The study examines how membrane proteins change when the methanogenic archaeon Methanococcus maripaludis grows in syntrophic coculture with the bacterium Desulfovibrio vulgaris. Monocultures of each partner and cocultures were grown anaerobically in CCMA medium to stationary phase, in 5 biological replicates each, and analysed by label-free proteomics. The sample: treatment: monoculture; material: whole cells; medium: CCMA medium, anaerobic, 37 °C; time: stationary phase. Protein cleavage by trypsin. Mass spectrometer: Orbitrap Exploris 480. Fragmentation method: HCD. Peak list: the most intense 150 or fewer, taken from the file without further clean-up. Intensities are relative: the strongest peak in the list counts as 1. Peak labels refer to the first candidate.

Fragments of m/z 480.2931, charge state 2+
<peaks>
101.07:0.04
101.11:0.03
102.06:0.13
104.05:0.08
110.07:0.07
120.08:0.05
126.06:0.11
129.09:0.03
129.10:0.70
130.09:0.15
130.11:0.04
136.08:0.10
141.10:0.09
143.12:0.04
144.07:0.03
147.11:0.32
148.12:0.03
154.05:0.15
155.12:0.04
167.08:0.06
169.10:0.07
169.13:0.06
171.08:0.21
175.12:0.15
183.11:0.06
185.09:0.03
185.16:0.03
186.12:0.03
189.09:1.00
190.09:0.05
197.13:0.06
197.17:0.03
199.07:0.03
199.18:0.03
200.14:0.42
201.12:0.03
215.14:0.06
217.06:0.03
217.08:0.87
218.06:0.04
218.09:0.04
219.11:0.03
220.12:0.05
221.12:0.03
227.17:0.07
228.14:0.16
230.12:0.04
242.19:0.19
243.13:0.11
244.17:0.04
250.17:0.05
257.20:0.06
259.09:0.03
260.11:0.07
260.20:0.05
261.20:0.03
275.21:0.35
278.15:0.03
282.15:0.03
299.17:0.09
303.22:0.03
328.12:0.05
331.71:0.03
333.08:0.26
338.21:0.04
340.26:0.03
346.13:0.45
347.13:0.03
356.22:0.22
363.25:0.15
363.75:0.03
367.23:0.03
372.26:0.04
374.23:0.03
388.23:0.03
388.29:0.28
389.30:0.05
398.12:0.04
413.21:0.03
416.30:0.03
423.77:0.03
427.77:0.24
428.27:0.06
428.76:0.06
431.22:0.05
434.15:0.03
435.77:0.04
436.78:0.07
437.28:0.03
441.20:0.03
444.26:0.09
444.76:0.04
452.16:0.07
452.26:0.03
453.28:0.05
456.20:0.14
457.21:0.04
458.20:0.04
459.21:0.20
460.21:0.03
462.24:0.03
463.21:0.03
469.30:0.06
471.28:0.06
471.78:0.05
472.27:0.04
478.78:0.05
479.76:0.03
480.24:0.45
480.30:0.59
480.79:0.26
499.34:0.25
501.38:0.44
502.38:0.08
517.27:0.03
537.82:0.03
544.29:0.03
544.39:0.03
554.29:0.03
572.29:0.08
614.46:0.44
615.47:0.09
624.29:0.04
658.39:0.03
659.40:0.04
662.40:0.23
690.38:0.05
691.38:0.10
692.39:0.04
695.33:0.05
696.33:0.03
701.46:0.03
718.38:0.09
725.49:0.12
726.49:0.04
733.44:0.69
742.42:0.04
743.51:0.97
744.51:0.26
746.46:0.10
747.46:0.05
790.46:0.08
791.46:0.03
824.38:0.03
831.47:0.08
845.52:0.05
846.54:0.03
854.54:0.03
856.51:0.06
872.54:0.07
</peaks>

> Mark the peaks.
101.11 imm K, 102.06 imm E, 129.10 y1-H2O, 130.09 y1-NH3, 130.11 y1-H2O 13C, 147.11 y1, 148.12 y1 13C, 189.09 a2, 190.09 a2 13C, 199.07 b2-H2O, 199.18 int. II-CO, 215.14 int. EI-CO, 217.08 b2, 218.09 b2 13C, 227.17 int. II, 242.19 int. IK, 243.13 int. EI, 257.20 y2-H2O, 259.09 int. EE, 275.21 y2, 328.12 b3-H2O, 338.21 int. EII-H2O, 340.26 int. III, 346.13 b3, 347.13 b3 13C, 356.22 int. EII, 363.25 y6-H2O++, 363.75 y6-H2O++ 13C, 372.26 y6++, 388.29 y3, 389.30 y3 13C, 427.77 y7-H2O++, 428.27 y7-H2O++ 13C, 436.78 y7++, 437.28 y7++ 13C, 441.20 b4-H2O, 459.21 b4, 460.21 b4 13C, 469.30 int. EIII, 501.38 y4, 502.38 y4 13C, 572.29 b5, 614.46 y5, 615.47 y5 13C, 725.49 y6-H2O, 743.51 y6, 744.51 y6 13C, 854.54 y7-H2O, 872.54 y7

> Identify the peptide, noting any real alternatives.
SEEIIIKK
Probability correct: 99%
Next best: nothing close

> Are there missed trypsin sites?
The missed-cleavage count is 1, with no cut after K7.

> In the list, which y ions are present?
y1, y2, y3, y4, y5, y6 and y7.

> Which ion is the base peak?
For m/z 189.09, the assignment is a2: the first 2 residues (SE), charge 1+, minus CO.

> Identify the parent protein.
Uncharacterized protein (MMP1317, Q6LXN2, Methanococcus maripaludis), residues 160 to 167.